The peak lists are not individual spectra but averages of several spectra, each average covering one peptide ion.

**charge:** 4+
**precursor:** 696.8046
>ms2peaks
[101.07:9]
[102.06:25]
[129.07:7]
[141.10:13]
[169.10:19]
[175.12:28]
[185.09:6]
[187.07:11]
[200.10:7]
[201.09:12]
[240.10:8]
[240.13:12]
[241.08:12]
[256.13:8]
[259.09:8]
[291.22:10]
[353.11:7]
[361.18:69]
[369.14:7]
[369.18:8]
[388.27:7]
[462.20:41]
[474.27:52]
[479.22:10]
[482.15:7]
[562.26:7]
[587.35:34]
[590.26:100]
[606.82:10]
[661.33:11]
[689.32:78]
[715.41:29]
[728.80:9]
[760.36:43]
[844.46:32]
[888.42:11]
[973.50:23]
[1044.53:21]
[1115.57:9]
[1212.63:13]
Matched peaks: 175.12 is y(1) | 361.18 is y(3) | 474.27 is y(4) | 587.35 is y(5) | 715.41 is y(6) | 844.46 is y(7) | 973.50 is y(8) | 1044.53 is y(9) | 1115.57 is y(10) | 1212.63 is y(11) | 606.82 is y(11)++ | 462.20 is b(3) | 590.26 is b(4) | 689.32 is b(5) | 760.36 is b(6) | 888.42 is b(7) | 562.26 is a(4) | 661.33 is a(5) | 141.10 is int. PA-CO | 169.10 is int. PA | 187.07 is int. GE | 200.10 is int. AQ | 201.09 is int. AE | 240.13 is int. PAA | 241.08 is int. EE-H2O | 259.09 is int. EE | 369.18 is int. PAAE | 101.07 is Imm-Q | 102.06 is Imm-E
Likeliest peptide: (+144.10)-DSDQVAQSDGEES(+79.97)PAAEEQLLGER
Assignment confidence: weak, 60%
Alternative assignments: (+144.10)-DSDQVAQS(+79.97)DGEESPAAEEQLLGER (very weak, 35%)
From protein: Protein transport protein Sec31A (Sec31a, Q3UPL0) | Organism: Mus musculus

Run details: Organism(s): Mus musculus. Note that fragmentation was by HCD.